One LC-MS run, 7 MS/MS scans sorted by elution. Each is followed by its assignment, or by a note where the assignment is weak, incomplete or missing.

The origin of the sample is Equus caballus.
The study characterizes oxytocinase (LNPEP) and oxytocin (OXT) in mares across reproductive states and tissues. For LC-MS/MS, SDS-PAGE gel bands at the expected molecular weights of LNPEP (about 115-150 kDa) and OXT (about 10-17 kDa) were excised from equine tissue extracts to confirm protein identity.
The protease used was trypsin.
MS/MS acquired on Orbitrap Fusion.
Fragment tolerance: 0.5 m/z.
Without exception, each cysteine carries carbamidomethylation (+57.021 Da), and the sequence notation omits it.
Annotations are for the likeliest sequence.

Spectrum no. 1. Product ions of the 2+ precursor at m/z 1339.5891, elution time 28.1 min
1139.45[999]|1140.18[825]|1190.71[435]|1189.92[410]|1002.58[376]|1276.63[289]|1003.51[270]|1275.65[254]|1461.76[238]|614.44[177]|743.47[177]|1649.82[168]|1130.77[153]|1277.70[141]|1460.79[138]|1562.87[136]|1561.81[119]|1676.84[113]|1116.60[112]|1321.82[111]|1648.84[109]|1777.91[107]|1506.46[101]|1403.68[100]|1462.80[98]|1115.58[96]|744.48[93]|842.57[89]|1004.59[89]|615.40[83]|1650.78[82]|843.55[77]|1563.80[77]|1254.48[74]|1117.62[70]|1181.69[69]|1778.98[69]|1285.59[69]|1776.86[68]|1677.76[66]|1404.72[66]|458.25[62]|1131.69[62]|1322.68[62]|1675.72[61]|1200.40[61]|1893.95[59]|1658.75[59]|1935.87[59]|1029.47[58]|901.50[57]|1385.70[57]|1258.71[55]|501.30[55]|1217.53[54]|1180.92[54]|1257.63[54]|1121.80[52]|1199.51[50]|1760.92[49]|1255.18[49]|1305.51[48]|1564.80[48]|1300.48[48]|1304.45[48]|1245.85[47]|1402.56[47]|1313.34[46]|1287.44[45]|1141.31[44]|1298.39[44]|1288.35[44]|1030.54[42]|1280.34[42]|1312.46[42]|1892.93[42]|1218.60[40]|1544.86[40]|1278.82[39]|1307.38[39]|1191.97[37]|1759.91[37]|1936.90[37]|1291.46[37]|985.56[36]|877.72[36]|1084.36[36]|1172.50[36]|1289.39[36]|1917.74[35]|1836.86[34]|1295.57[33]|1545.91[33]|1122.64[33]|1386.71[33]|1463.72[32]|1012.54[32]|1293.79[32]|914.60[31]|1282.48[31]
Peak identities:
  458.25 y4
  614.44 y6 +GV
  743.47 y7 +E
  842.57 y8 +V
  1002.58 y9 +C
  1115.58 y10 +I
  1275.65 y11 +C
  1461.76 y13 +GQ[Deamidated]
  1562.87 y14 +T
  1649.82 y15 +S
  1777.91 y16 +Q
  1892.93 y17 +D
  1139.45 y20(2+) +PQC
  1189.92 y21(2+) +T
  901.50 b8
  1029.47 b9 +Q
  1116.60 b10 +S
  1217.53 b11 +T
  1403.68 b13 +GQ[Deamidated]
  1676.84 b15 +CI
  1836.86 b16 +C
  1935.87 b17 +V
  985.56 y9-NH3
  1258.71 y11-NH3
  1544.86 y14-H2O
  1759.91 y16-H2O
  1760.92 y16-NH3
  1130.77 y20-H2O(2+)
  1012.54 b9-NH3
  1199.51 b11-H2O
  1385.70 b13-H2O
  1658.75 b15-H2O
  1648.84 a15
  615.40 y6 isotope
  744.48 y7 isotope
  1003.51 y9 isotope
  1030.54 b9 isotope
  1117.62 b10 isotope
  1218.60 b11 isotope
  1462.80 y13 isotope
  1545.91 y14-H2O isotope
  1650.78 y15 isotope
  1677.76 b15 isotope
  1778.98 y16 isotope
  1893.95 y17 isotope
  1936.90 b17 isotope
Top candidate: GIETPQCDQSTGQ[Deamidated]CICVEGVEGPR (probable, 85%); else something else (unlikely, 15%)
Molecular formula: C106H172N32O43S3
Precursor error: +8.1 ppm
Source protein: Laminin subunit beta-1 (LAMB1, A0A9L0TN67)
Precursor neutral mass: 2677.164 Da

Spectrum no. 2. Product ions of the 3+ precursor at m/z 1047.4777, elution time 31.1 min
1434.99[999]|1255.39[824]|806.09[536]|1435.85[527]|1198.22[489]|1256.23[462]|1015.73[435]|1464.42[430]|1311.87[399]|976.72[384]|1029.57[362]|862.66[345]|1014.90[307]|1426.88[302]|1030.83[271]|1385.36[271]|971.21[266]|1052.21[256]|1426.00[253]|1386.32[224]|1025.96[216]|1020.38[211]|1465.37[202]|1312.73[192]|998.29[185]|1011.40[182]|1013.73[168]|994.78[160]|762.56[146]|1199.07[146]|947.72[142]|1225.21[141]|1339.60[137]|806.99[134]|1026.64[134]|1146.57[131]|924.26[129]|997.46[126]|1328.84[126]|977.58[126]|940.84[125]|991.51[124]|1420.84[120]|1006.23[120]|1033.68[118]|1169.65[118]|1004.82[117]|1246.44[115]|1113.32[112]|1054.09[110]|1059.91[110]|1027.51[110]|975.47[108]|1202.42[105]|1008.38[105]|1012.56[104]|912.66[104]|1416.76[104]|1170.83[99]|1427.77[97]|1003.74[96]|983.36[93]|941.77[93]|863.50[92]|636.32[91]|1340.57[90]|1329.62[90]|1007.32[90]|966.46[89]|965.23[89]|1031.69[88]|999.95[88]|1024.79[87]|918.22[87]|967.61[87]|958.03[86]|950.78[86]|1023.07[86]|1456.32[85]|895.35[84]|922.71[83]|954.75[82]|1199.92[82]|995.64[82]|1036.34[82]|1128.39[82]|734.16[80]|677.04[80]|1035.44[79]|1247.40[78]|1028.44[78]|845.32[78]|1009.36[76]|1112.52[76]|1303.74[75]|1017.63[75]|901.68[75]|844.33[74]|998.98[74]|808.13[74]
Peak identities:
  677.04 y12(2+)
  734.16 y13(2+) +N
  806.09 y15(2+) +SG
  862.66 y16(2+) +I
  997.46 y19(2+) +NGV
  1112.52 y21(2+) +DD
  1169.65 y22(2+) +N
  1198.22 y23(2+) +G
  1255.39 y24(2+) +N
  1311.87 y25(2+) +I
  1385.36 y26(2+) +M[Oxidation]
  1420.84 y27(2+) +A
  1464.42 y28(2+) +S
  976.72 y28(3+)
  1146.57 b11
  1416.76 b14 +NGV
  1434.99 b28(2+)
Top candidate: VLSAM[Oxidation]INGNDDNGVISGNWSGDYSGGRDPR isolated at M+1 (confident, 98%)
Molecular formula: C129H199N41O49S
Source protein: protein-glutamine gamma-glutamyltransferase (TGM3, F6YMM5)
Precursor neutral mass: 3139.411 Da (M+1 peak)

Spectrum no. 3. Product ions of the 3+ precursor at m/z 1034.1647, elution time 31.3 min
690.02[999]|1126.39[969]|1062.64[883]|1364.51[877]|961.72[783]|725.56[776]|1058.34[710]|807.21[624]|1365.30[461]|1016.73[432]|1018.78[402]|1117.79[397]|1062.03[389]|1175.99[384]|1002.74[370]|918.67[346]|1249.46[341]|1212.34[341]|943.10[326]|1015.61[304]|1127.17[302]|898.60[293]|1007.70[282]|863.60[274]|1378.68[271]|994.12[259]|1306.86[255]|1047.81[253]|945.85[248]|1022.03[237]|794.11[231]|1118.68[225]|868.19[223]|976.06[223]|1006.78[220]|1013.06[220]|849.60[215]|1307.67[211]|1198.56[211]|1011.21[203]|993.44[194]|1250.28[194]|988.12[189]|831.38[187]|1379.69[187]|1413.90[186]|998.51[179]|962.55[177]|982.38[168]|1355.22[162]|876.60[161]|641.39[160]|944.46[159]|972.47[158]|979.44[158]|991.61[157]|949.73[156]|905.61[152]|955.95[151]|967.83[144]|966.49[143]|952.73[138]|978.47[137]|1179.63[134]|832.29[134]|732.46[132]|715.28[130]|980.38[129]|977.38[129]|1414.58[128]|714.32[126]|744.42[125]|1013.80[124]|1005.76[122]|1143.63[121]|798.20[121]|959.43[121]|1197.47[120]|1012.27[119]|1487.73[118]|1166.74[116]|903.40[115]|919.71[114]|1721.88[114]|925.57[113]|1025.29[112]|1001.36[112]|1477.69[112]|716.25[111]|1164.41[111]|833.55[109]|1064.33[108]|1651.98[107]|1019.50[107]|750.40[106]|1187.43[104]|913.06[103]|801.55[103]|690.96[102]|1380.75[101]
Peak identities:
  966.49 y8
  1378.68 y12
  690.02 y12(2+)
  725.56 y13(2+) +A
  807.21 y14(2+) +Y
  863.60 y15(2+) +L
  913.06 y16(2+) +V
  961.72 y17(2+) +P
  1018.78 y18(2+) +N
  1062.03 y19(2+) +S
  1126.39 y20(2+) +Q
  1175.99 y21(2+) +V
  1249.46 y22(2+) +M[Oxidation]
  1306.86 y23(2+) +D
  1364.51 y24(2+) +D
  1413.90 y25(2+) +V
  943.10 y25(3+)
  750.40 b7
  977.38 b9 +VQ
  1064.33 b10 +S
  1487.73 b14
  744.42 b14(2+)
  1721.88 b16 +YA
  1002.74 b19(2+) +PGE
  831.38 b8-H2O
  959.43 b9-H2O
  1379.69 y12 isotope
Top candidate: SSVVDDM[Oxidation]VQSNPVLYAPGEEPNHCVVIK isolated at M+1 (confident, 98%)
Molecular formula: C133H211N35O46S2
Source protein: Inositol-3-phosphate synthase 1 (ISYNA1, H9H004)
Precursor neutral mass: 3099.472 Da (M+1 peak)

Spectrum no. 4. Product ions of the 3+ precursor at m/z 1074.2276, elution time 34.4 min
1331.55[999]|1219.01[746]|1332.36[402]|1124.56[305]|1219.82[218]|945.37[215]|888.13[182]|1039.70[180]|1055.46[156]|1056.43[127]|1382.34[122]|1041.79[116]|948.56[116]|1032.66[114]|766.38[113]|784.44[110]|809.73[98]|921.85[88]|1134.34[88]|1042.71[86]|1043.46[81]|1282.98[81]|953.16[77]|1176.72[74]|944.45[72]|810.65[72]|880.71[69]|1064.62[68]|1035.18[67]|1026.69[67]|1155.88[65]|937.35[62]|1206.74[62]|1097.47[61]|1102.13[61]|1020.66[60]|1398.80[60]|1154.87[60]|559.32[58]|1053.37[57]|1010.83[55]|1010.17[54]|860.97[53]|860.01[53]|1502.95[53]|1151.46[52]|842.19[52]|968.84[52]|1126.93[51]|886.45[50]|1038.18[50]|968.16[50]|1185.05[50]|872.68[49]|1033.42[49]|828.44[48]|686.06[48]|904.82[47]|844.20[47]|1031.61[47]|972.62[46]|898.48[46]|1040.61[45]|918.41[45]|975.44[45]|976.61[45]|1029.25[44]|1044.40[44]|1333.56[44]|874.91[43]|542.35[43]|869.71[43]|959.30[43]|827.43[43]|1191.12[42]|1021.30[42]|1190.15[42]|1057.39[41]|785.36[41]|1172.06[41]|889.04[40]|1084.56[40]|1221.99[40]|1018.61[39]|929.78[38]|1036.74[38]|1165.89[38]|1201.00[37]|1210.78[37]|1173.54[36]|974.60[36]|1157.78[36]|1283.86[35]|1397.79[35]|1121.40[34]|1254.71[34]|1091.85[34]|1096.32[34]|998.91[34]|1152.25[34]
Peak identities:
  1039.70 y9
  1219.01 y23(2+)
  1282.98 y25(2+) +GA
  1331.55 y26(2+) +P
  888.13 y26(3+)
  921.85 y27(3+) +T
  559.32 b5
  784.44 b8 +PGA
  948.56 b19(2+)
  766.38 b8-H2O
  785.36 b8 isotope
  1040.61 y9 isotope
Top candidate: SQELTPGAPPSGPQPRPPTAVDPDVEPTLLR isolated at M+1 (likely, 70%); else something else (unlikely, 30%)
Precursor neutral mass: 3219.661 Da (M+1 peak)

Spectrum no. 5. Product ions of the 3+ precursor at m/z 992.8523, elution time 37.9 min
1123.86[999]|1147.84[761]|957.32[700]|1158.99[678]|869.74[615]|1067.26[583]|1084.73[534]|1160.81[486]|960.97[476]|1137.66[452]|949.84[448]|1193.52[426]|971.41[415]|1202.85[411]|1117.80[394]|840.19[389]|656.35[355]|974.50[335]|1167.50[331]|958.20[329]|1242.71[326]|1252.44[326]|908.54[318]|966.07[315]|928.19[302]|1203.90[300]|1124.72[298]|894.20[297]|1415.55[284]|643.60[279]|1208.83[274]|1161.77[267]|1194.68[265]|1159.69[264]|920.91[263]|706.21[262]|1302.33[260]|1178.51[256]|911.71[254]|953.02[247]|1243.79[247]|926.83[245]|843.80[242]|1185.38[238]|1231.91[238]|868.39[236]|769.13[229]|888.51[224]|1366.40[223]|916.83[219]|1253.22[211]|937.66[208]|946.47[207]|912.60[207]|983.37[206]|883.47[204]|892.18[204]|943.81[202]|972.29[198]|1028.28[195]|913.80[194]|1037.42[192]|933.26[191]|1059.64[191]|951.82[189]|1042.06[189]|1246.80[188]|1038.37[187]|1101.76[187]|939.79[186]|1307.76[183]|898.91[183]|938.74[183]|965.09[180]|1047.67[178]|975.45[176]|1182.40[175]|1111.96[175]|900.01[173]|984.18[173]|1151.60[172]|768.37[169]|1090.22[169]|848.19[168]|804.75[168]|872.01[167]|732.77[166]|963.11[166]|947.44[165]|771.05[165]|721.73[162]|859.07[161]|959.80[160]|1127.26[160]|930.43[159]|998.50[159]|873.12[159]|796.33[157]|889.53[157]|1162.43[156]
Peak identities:
  908.54 y9
  1037.42 y10 +E
  1193.52 y12 +GV
  1160.81 y24(2+)
  656.35 b6
  883.47 b9 +GGL
  998.50 b10 +D
  771.05 b16(2+)
  892.18 b18(2+) +EL
  1167.50 b23(2+)
  1202.85 b24(2+) +A
  1252.44 b25(2+) +V
  1415.55 b29(2+)
  643.60 y7 or b13(2+)
  1194.68 y12 isotope
Top candidate: RLEAADGGLDSAELAAELGVEHQAVVGAVK isolated at M+1 (possible, 50%); else RLEAADGGLDSAELAAELGVEHQ[Deamidated]AVVGAVK (unlikely, 15%); else something else (unlikely, 35%)
Precursor neutral mass: 2975.535 Da (M+1 peak)

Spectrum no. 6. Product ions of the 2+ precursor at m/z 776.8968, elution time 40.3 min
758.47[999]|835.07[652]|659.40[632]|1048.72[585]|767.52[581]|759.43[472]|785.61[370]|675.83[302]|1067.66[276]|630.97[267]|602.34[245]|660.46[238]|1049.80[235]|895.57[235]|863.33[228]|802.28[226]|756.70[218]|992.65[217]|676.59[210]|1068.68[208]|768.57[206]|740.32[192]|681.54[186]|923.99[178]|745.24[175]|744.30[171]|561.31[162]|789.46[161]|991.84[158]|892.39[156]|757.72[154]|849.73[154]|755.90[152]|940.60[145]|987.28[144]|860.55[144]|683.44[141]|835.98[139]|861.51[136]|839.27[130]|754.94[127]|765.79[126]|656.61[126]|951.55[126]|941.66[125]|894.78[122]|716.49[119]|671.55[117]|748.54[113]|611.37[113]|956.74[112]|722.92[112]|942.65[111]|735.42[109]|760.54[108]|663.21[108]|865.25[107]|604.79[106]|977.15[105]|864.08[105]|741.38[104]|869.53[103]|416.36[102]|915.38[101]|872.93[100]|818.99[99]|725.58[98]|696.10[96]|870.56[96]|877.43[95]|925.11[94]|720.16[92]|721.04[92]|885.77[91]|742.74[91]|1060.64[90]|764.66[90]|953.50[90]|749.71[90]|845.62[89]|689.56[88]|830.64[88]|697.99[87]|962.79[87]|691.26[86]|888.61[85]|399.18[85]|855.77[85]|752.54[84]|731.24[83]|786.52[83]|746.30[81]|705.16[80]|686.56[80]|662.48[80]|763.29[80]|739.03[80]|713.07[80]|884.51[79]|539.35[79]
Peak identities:
  789.46 y6
  860.55 y7 +A
  1060.64 y9 +SL
  763.29 b8
  561.31 y4 or b6-H2O
  767.52 precursor-H2O(2+)
Top candidate: LGSSM[Oxidation]SLALDWISR isolated at M+1 (likely, 65%); else something else (unlikely, 35%)
Precursor neutral mass: 1551.779 Da (M+1 peak)

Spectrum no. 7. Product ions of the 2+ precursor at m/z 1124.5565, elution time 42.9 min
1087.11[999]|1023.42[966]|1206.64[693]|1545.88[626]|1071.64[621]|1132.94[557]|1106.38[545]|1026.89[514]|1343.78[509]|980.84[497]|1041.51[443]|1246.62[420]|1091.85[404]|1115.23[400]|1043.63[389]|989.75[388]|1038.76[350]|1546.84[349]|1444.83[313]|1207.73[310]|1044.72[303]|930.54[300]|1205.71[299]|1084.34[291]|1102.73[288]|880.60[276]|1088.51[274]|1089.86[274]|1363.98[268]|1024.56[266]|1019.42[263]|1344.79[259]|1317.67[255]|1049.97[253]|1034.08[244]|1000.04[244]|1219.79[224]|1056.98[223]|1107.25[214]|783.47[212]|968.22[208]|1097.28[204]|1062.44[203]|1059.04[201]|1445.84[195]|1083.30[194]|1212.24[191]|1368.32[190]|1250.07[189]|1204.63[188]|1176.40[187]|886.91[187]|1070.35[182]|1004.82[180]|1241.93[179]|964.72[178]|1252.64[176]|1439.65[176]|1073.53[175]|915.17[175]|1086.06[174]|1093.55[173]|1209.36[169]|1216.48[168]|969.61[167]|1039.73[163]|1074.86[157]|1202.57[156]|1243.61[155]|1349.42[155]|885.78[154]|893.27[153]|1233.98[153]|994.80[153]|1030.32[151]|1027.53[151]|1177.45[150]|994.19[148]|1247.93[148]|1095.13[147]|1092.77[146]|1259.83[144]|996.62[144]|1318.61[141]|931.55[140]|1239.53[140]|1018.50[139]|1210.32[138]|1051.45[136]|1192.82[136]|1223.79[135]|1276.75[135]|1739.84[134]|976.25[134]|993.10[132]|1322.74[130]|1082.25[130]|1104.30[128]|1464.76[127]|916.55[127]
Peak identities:
  783.47 y6
  930.54 y7 +F
  1043.63 y8 +L
  1206.64 y9 +Y
  1343.78 y10 +H
  1444.83 y11 +T
  1545.88 y12 +T
  880.60 y14(2+) +TI
  980.84 y16(2+) +AE
  1041.51 b10
  1204.63 b11 +Y
  1317.67 b12 +L
  1464.76 b13 +F
  1739.84 b15 +FQ
  1115.23 precursor-H2O(2+)
  931.55 y7 isotope
  1044.72 y8 isotope
  1207.73 y9 isotope
  1318.61 b12 isotope
  1344.79 y10 isotope
  1445.84 y11 isotope
  1546.84 y12 isotope
Top candidate: TGEAETITTHYLFFQGLYR isolated at M+1 (confident, 99%)
Molecular formula: C104H151N25O31
Precursor neutral mass: 2247.098 Da (M+1 peak)